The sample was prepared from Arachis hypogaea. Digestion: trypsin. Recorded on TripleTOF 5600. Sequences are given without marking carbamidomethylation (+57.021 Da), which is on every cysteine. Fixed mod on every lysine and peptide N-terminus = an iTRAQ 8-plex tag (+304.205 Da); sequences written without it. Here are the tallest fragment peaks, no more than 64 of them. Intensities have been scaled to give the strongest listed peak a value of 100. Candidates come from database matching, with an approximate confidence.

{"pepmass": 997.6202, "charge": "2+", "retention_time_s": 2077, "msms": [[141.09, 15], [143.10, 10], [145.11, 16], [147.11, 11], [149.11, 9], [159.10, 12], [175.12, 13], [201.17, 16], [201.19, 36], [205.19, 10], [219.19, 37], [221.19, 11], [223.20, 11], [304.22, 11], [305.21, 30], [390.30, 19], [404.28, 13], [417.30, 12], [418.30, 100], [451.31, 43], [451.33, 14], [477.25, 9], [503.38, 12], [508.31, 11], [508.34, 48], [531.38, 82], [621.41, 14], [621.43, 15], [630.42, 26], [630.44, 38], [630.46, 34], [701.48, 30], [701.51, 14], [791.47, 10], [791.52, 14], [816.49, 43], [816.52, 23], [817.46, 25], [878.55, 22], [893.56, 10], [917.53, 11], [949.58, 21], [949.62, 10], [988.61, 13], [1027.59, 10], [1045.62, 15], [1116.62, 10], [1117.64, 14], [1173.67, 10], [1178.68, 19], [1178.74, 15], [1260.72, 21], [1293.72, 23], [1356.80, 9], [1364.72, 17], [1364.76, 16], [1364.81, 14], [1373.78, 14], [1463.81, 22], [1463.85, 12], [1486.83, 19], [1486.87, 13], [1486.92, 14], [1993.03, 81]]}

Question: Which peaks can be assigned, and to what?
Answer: 451.31 y1 +K | 508.34 y2 +G | 621.43 y3 +I | 878.55 y6 +GSL | 949.62 y7 +A | 1178.68 y9 +TQ | 1293.72 y10 +D | 1364.76 y11 +A | 1463.85 y12 +V | 418.30 b1 +L | 531.38 b2 +L | 630.44 b3 +V | 701.48 b4 +A | 816.52 b5 +D | 1045.62 b7 +TQ | 1173.67 b9 +AG | 1260.72 b10 +S | 1373.78 b11 +L | 1486.87 b12 +I | 1027.59 b7-H2O | 390.30 a1 | 503.38 a2 | 988.61 precursor-H2O²⁺

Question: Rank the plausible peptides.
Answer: LLVADTQAGSLIGK, 99%

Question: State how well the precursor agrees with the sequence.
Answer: Referenced to the computed m/z of 997.6089, the error is +11.3 ppm.

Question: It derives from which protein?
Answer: K Homology domain-containing protein (Ahy_B06g079894, A0A444YGL4), residues 249 to 262 (shared; other genes: 3).